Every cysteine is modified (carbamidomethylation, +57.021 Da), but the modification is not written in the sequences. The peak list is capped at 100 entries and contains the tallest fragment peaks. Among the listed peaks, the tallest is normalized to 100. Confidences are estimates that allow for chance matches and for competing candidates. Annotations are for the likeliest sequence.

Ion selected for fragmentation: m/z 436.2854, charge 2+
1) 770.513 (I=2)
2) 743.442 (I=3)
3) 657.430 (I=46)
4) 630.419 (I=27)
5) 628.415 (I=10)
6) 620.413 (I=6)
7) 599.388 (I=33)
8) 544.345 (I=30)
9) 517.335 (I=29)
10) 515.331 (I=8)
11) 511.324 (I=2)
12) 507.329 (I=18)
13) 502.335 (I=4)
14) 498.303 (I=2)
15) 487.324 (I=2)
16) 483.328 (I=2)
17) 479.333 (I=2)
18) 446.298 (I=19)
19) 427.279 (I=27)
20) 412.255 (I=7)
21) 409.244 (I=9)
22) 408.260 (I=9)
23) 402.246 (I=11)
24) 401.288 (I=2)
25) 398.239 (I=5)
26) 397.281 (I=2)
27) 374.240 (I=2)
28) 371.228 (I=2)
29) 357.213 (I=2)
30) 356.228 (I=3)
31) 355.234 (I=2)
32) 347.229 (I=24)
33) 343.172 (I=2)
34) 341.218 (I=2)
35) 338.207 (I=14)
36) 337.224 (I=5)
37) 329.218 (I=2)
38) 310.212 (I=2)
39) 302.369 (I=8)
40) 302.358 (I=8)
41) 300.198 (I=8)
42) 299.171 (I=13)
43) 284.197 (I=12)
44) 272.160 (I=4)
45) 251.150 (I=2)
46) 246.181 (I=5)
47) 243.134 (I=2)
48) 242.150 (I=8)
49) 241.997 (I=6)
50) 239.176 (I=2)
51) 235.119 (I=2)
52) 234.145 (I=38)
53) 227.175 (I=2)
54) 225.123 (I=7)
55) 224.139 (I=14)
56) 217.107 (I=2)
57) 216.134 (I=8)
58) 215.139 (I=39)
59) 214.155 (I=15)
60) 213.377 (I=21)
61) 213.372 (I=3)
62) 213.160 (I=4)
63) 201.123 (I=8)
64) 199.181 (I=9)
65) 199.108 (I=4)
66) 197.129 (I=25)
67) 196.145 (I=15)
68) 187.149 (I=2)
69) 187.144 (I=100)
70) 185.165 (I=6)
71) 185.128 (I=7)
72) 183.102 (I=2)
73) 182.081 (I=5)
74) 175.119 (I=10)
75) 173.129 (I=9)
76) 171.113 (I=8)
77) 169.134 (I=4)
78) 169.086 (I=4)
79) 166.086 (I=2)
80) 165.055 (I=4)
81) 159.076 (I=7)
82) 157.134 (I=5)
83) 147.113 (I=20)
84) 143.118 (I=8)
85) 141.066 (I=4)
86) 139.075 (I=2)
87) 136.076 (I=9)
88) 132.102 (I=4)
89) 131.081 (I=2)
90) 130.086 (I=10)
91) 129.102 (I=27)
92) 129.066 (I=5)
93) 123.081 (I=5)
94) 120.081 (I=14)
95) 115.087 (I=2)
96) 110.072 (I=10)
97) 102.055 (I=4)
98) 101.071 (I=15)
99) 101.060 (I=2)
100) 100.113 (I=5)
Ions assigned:
m/z 147.11: y1
m/z 234.15: y2
m/z 347.23: y3
m/z 446.30: y4
m/z 517.34: y5
m/z 630.42: y6
m/z 242.15: b2
m/z 355.23: b3
m/z 129.10: y1-18
m/z 130.09: y1-17
m/z 216.13: y2-18
m/z 329.22: y3-18
m/z 215.14: y4-17(2+)
m/z 224.14: b2-18
m/z 225.12: b2-17
m/z 337.22: b3-18
m/z 338.21: b3-17
m/z 408.26: b4-18
m/z 409.24: b4-17
m/z 507.33: b5-18
m/z 620.41: b6-18
m/z 101.07: a1
m/z 214.16: a2
m/z 427.28: precursor-18(2+)
m/z 284.20: internal-LAV
m/z 371.23: internal-AVIS
m/z 397.28: internal-LLAV
Leading candidate: QLLAVISK [0.65]; else QLLAVLSK [0.35]

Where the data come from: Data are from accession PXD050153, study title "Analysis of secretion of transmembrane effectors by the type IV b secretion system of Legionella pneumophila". Sample species: Legionella pneumophila. The peptides come from proteins digested with trypsin. MS instrument: Q Exactive | fragmentation: HCD.